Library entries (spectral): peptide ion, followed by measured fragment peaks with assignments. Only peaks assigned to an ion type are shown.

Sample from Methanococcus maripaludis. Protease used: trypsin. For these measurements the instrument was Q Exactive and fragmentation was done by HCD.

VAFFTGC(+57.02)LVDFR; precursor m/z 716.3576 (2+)
120.081 (100) imm. F
143.118 (18) a2+
171.113 (33) b2+
175.119 (20) y1+
191.118 (4) internal AF-CO
219.113 (6) internal AF
221.128 (5) internal FT-CO
249.124 (7) internal FT
267.150 (24) internal FF-CO
295.145 (9) internal FF
305.161 (4) y2-NH3+
318.182 (20) b3+
319.108 (2) internal TGC(+57.02)
322.188 (75) y2+
396.192 (3) internal FFT
437.215 (11) y3+
536.283 (6) y4+
548.768 (4) y9-H2O++
622.300 (3) y10-H2O++
649.368 (11) y5+
809.399 (10) y6+
866.419 (52) y7+
967.468 (66) y8+
1096.525 (4) y9-H2O+
1114.536 (35) y9+
1261.607 (16) y10+
1332.650 (4) y11+
P(correct): 0.99

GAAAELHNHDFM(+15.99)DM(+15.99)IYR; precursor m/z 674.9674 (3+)
175.120 (100) y1+
200.104 (91) b3+
271.141 (19) b4+
338.183 (21) y2+
508.733 (19) b10++
534.305 (40) y4-CH4SO+
598.308 (23) y4+
649.331 (30) y5-CH4SO+
713.333 (20) y5+
723.816 (34) y11-CH4SO++
755.815 (27) y11++
796.369 (28) y6-CH4SO+
880.394 (43) y14-CH4SO++
912.403 (19) y14++
943.435 (32) y7-CH4SO+
1058.462 (27) y8-CH4SO+
1195.517 (28) y9-CH4SO+
1309.576 (20) y10-CH4SO+
P(correct): 0.99

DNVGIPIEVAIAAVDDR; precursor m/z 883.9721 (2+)
143.118 (5) internal GI-CO
171.113 (5) internal GI
175.119 (22) y1+
183.150 (7) internal IP-CO
185.129 (4) internal AI
201.124 (7) internal EV-CO
202.083 (4) a2+
211.144 (7) internal IP
229.119 (5) internal EV
230.078 (23) b2+
243.134 (5) internal IE
290.147 (11) y2+
329.146 (12) b3+
340.187 (5) internal PIE
369.141 (11) b4-NH3+
386.168 (30) b4+
471.260 (6) a5+
499.251 (5) b5+
510.294 (4) internal PIEVA
646.316 (5) y6+
830.436 (8) y8+
929.511 (6) y9+
1058.546 (9) y10+
1268.688 (100) y12+
1438.793 (5) y14+
P(correct): 0.99

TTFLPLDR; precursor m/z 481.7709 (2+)
70.066 (15) imm. P
74.061 (12) a1+
86.097 (26) imm. L/I
112.087 (2) imm. R-NH3
120.081 (70) imm. F
158.093 (2) y1-NH3+
175.108 (40) a2+
175.119 (41) y1+
183.150 (5) internal LP-CO
185.093 (22) b2-H2O+
203.103 (27) b2+
211.145 (3) internal LP
221.129 (8) internal TF-CO
231.113 (2) internal TF-H2O
233.165 (14) internal FL-CO
249.124 (7) internal TF
250.645 (18) y4++
261.160 (3) internal FL
273.120 (2) y2-NH3+
290.146 (6) y2+
307.188 (2) y5++
326.171 (3) internal PLD
332.161 (39) b3-H2O+
350.172 (6) b3+
386.203 (2) y3-NH3+
403.231 (3) y3+
500.284 (100) y4+
613.368 (30) y5+
743.409 (1) y6-NH3+
760.437 (48) y6+
861.484 (2) y7+
P(correct): 0.99

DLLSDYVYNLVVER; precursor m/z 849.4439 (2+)
136.076 (15) imm. Y
175.119 (25) y1+
201.124 (100) a2+
229.119 (81) b2+
251.103 (4) internal DY-CO
279.098 (4) internal DY
287.135 (6) y2-NH3+
298.141 (7) internal LSD-H2O
304.162 (11) y2+
316.151 (10) internal LSD
342.203 (19) b3+
366.130 (7) internal SDY
378.166 (4) internal DYV
403.231 (19) y3+
411.224 (4) b4-H2O+
429.236 (6) b4+
465.200 (4) internal SDYV
490.267 (4) internal VYNL
502.300 (16) y4+
526.251 (4) b5-H2O+
615.383 (11) y5+
707.324 (5) b6+
729.427 (26) y6+
892.491 (92) y7+
991.559 (59) y8+
1154.622 (40) y9+
1269.650 (43) y10+
1338.675 (5) y11-H2O+
1356.683 (86) y11+
1469.766 (11) y12+
P(correct): 0.99

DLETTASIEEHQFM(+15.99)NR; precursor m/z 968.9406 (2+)
175.119 (40) y1+
201.124 (100) a2+
213.087 (19) internal ET-H2O
229.119 (85) b2+
231.098 (11) internal ET
243.134 (14) internal LE
289.162 (14) y2+
358.161 (60) b3+
372.200 (11) y3-CH4SO+
436.197 (13) y3+
441.199 (21) b4-H2O+
459.210 (20) b4+
519.268 (23) y4-CH4SO+
542.247 (39) b5-H2O+
583.266 (29) y4+
613.284 (24) b6-H2O+
621.798 (11) y10-CH4SO++
631.294 (11) b6+
647.327 (23) y5-CH4SO+
653.798 (21) y10++
689.316 (11) y11++
700.316 (18) b7-H2O+
711.325 (32) y5+
758.363 (16) y13-CH4SO++
758.861 (16) y13-CH4SO++ isotope
784.388 (30) y6-CH4SO+
790.362 (18) y13++
790.868 (20) y13++ isotope
848.382 (39) y6+
854.883 (14) y14++
913.425 (24) y7-CH4SO+
936.938 (32) precursor-CH4SO++
960.427 (14) precursor-NH3++
977.429 (31) y7+
1042.471 (64) y8-CH4SO+
1106.471 (58) y8+
1155.553 (27) y9-CH4SO+
1219.553 (28) y9+
1226.562 (12) b11+
1242.590 (73) y10-CH4SO+
1306.590 (72) y10+
1313.628 (49) y11-CH4SO+
1377.624 (35) y11+
1414.672 (31) y12-CH4SO+
1478.669 (22) y12+
1515.713 (21) y13-CH4SO+
1579.725 (13) y13+
P(correct): 0.99